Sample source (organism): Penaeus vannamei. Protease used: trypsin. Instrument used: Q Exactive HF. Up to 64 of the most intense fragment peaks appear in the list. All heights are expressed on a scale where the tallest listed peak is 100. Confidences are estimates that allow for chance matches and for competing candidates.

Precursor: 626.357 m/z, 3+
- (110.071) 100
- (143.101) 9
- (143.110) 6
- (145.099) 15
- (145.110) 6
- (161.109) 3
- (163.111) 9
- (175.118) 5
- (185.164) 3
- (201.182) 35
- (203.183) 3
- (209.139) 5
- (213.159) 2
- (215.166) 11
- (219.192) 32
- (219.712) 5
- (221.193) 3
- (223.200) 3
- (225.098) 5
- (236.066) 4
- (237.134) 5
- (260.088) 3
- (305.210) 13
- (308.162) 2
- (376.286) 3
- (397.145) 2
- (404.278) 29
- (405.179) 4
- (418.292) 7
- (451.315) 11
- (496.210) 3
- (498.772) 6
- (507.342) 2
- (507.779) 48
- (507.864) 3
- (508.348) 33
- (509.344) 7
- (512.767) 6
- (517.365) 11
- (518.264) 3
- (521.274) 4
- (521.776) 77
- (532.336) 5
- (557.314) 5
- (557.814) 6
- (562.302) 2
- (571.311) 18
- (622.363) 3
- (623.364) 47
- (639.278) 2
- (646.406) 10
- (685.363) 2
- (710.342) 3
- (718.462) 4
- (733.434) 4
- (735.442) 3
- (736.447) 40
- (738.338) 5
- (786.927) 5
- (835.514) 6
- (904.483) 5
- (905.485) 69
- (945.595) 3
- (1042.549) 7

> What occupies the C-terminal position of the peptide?
Residue: lysine (K).

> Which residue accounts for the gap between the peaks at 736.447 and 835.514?
That is a gap of 99.067, so it matches valine (V) (residue mass 99.068).

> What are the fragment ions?
110.071 imm. H, 185.164 int. VI-CO, 209.139 int. HV-CO, 213.159 int. VI, 237.134 int. HV, 260.088 int. SGD, 305.210 whole tag, 376.286 a1, 397.145 int. SGDH, 404.278 b1, 451.315 y1, 512.767 b7-H2O^2, 517.365 b2, 521.776 b7^2, 562.302 b8-H2O^2, 571.311 b8^2, 623.364 y3, 646.406 b3, 685.363 b10^2, 733.434 b4, 736.447 y4, 835.514 y5, 905.485 b6, 1042.549 b7

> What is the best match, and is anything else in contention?
#1 (itraq8)-VIESGDHVIN(deam)GK(itraq8) - 99%

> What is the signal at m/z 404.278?
At m/z 404.278: b1, corresponding to the first residue (V), charge 1+.